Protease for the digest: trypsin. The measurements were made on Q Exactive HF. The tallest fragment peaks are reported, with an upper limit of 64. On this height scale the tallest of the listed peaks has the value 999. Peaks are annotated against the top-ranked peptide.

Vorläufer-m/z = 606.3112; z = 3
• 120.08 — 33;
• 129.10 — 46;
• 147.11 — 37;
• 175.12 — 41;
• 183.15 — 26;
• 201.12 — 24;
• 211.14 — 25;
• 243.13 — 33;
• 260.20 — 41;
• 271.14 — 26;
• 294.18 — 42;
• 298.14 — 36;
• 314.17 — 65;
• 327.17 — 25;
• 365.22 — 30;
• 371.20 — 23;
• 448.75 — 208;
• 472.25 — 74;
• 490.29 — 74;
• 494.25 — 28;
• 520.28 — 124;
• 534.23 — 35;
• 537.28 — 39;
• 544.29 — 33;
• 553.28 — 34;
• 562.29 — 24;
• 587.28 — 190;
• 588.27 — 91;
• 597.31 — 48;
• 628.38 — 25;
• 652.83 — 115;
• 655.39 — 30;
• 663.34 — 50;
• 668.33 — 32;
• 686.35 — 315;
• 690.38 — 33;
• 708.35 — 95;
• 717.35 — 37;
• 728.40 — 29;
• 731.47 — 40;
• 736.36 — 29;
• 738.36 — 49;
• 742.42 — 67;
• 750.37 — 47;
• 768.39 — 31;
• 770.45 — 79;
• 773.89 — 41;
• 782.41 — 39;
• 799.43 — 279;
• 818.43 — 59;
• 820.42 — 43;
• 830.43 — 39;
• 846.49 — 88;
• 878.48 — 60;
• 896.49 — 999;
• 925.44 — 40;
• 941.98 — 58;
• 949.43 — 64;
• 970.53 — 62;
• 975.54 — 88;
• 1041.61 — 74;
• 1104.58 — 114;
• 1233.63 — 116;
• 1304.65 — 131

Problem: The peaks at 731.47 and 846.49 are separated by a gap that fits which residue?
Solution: The separation is 115.02, consistent with aspartate (D) at residue mass 115.03.

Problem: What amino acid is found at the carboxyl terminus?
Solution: K, that is, lysine.

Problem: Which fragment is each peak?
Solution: y1 +K at 147.11, y2 +L at 260.20, y4 +TE at 490.29, y6 +LK at 731.47, y7 +D at 846.49, y8 +E at 975.54, y9 +E at 1104.58, y10 +E at 1233.63, y11 +A at 1304.65, y11(2+) at 652.83, y12(2+) +E at 717.35, y13(2+) +L at 773.89, b3 +AAQ at 271.14, y1-H2O at 129.10, y12-H2O(2+) at 708.35, internal LEA at 314.17

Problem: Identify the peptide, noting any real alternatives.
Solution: AAQLEAEEEDLKTELK (0.99)

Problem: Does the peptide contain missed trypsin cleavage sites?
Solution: No cut occurred after K12, so the count is 1.

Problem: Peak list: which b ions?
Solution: b3.

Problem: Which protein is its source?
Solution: Structural maintenance of chromosomes protein (BN1205_054600, V4ZBY8, Toxoplasma gondii), residues 409 to 424.